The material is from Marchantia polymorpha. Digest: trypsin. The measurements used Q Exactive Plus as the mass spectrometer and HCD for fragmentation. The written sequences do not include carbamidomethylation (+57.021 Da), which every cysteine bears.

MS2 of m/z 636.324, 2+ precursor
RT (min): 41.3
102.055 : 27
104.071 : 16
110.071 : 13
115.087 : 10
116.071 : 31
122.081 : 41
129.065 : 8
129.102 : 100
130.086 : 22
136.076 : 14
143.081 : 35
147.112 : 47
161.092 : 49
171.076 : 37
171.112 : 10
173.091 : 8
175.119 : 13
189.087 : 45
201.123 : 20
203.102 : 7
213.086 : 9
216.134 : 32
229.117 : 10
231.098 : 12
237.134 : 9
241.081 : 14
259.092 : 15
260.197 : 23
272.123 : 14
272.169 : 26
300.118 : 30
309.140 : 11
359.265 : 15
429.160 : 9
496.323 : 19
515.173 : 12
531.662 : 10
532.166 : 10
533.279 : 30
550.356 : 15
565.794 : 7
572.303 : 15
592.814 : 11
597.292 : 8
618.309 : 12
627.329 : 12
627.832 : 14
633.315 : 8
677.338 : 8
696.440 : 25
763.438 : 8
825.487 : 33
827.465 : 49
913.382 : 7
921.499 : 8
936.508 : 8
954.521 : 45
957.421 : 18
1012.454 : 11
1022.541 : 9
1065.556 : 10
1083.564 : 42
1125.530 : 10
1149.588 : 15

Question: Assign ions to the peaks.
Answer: 102.055 = imm. E, 110.071 = imm. H, 129.102 = y1-H2O+, 130.086 = y1-NH3+, 147.112 = y1+, 161.092 = a2+, 171.076 = b2-H2O+, 189.087 = b2+, 201.123 = SL internal, 203.102 = TE-CO internal, 213.086 = TE-H2O internal, 231.098 = TE internal, 237.134 = HV internal, 241.081 = EE-H2O internal, 259.092 = EE internal, 260.197 = y2+, 300.118 = b3-H2O+, 359.265 = y3+, 429.160 = b4-H2O+, 496.323 = y4+, 533.279 = y9-H2O++, 592.814 = y10++, 627.329 = p-H2O++, 627.832 = p-H2O++ 13C, 696.440 = y6+, 825.487 = y7+, 913.382 = b8+, 936.508 = y8-H2O+, 954.521 = y8+, 1012.454 = b9+, 1065.556 = y9-H2O+, 1083.564 = y9+, 1125.530 = b10+

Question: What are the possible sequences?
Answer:
#1 STEEESLHVLK	very likely, 90%

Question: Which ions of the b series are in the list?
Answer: b2, b8, b9 and b10.

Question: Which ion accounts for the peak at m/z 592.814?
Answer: The peak at m/z 592.814 belongs to y10++, i.e. the last 10 residues (TEEESLHVLK), charge 2+.

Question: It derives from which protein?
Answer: Methyltransferase small domain-containing protein (AXG93_2415s1430, A0A176VW92), residues 271 to 281.